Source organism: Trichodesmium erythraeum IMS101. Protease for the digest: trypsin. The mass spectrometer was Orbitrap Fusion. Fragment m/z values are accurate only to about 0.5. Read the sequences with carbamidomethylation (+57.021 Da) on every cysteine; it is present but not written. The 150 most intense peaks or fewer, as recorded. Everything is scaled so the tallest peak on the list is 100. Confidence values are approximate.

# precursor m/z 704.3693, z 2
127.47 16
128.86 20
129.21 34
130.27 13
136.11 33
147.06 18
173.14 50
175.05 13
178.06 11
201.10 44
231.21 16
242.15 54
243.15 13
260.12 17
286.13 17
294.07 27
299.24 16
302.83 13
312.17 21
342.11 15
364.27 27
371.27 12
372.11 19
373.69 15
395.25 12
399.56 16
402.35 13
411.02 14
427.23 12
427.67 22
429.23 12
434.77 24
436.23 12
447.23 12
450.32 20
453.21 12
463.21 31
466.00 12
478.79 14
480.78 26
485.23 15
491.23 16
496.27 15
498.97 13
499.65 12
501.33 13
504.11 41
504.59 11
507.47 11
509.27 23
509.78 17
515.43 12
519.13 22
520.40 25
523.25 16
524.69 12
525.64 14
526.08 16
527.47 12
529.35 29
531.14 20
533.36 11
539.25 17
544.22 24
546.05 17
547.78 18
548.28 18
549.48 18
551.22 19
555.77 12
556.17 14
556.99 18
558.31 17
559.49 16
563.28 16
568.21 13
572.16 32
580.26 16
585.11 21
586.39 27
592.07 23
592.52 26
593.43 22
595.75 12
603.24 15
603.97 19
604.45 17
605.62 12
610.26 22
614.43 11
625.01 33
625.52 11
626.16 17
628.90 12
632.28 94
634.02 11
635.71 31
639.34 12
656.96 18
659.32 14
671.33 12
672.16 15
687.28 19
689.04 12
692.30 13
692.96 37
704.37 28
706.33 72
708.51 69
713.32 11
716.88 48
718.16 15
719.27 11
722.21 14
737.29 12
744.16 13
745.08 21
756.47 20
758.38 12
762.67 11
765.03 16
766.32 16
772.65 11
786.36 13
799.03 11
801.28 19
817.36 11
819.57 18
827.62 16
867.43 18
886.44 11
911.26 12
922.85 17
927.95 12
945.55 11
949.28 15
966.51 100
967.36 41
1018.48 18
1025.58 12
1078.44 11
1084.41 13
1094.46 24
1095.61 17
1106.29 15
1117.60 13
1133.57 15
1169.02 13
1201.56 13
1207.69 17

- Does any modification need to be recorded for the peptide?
  No, none.

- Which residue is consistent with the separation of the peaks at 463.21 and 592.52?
  Difference 129.31, in line with glutamate (E) (residue mass 129.04).

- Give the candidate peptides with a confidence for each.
  SILKPNYEVGCK (prob. 0.99)

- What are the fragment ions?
  m/z 966.51: y8+
m/z 173.14: a2+
m/z 201.10: b2+
m/z 967.36: y8+ isotope
m/z 129.21: y1-H2O+
m/z 136.11: imm(Y)
m/z 463.21: y4+
m/z 364.27: y3+
m/z 592.52: y5+
m/z 1094.46: y9+
m/z 147.06: y1+
m/z 1095.61: y9+ isotope
m/z 1207.69: y10+
m/z 945.55: b8+

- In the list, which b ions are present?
  b2 and b8.

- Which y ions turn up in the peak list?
  y1, y3, y4, y5, y8, y9 and y10.

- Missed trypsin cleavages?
  Missed sites: 0.

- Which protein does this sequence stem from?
  Putative flavin-binding monooxygenase (Tery_3824, Q10Y06), residues 286 to 297.